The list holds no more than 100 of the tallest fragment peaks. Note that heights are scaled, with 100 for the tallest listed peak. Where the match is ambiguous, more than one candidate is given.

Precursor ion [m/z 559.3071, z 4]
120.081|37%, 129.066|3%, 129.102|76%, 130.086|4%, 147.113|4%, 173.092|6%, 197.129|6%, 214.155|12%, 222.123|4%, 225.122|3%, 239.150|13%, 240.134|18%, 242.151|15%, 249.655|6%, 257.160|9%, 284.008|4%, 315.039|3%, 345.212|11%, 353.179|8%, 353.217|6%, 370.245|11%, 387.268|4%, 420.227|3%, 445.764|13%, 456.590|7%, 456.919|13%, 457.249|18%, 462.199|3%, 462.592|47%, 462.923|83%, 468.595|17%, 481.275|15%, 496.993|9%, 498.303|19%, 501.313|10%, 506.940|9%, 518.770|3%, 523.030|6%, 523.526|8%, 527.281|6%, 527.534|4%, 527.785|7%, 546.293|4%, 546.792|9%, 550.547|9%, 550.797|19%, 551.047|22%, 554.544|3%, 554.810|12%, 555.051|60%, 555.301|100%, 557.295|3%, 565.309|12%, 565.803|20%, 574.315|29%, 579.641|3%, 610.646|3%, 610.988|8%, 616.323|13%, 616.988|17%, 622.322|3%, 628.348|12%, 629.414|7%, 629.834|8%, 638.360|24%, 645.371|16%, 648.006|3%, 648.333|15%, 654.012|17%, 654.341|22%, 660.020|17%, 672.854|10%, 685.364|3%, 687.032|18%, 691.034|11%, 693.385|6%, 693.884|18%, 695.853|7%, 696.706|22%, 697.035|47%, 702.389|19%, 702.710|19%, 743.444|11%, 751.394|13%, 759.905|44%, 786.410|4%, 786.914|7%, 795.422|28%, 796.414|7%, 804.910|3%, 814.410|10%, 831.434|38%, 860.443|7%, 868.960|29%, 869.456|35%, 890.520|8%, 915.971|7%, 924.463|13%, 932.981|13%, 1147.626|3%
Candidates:
- KQIQFADQKQEFNKRPTK [0.99]
PTMs: none
Molecular formula: C99H160N30O29
Calculated mass: 2233.1967 Da
Precursor error: +1.1 ppm
Protein: Adenosylhomocysteinase 3 (AHCYL2, Q96HN2)
Protein positions: 121-138
Taxon: Homo sapiens
Precursor neutral mass: 2233.199 Da
Fragment matches: 120.08 (b2-H2O++) | 129.10 (y1-H2O) | 130.09 (y1-NH3) | 147.11 (y1) | 214.16 (int. QI-CO) | 239.15 (b2-H2O) | 240.13 (b2-NH3) | 242.15 (int. QI) | 249.66 (b4++) | 257.16 (b2) | 345.21 (y3) | 353.22 (b3-NH3) | 370.25 (b3) | 445.76 (y7++) | 462.20 (int. QFAD) | 468.60 (y11+++) | 481.28 (b4-NH3) | 498.30 (b4) | 501.31 (y4) | 506.94 (y12+++) | 527.28 (y17++++) | 527.53 (y17++++ isotope) | 527.79 (y17++++ 2nd isotope) | 554.81 (precursor-H2O++++) | 555.05 (precursor-NH3++++) | 555.30 (precursor-NH3++++ isotope) | 565.31 (y9-H2O++) | 565.80 (y9-NH3++) | 574.32 (y9++) | 579.64 (y14+++) | 622.32 (y15+++) | 628.35 (b5-NH3) | 629.41 (y5) | 638.36 (y10++) | 645.37 (b5) | 660.02 (y16+++) | 672.85 (b11++) | 693.39 (y11-H2O++) | 693.88 (y11-NH3++) | 696.71 (b17+++) | 697.04 (b17+++ isotope) | 702.39 (y11++) | 702.71 (y17+++) | 743.44 (y6) | 751.39 (y12-NH3++) | 759.91 (y12++) | 786.41 (y13-H2O++) | 786.91 (y13-NH3++) | 795.42 (y13++) | 814.41 (b7-NH3) | 831.43 (b7) | 860.44 (y14-NH3++) | 868.96 (y14++) | 869.46 (y14++ isotope) | 890.52 (y7) | 924.46 (y15-NH3++) | 932.98 (y15++) | 1147.63 (y9)

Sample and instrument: Source organism: Homo sapiens. Digestion was done with trypsin. Fragmentation technique: HCD.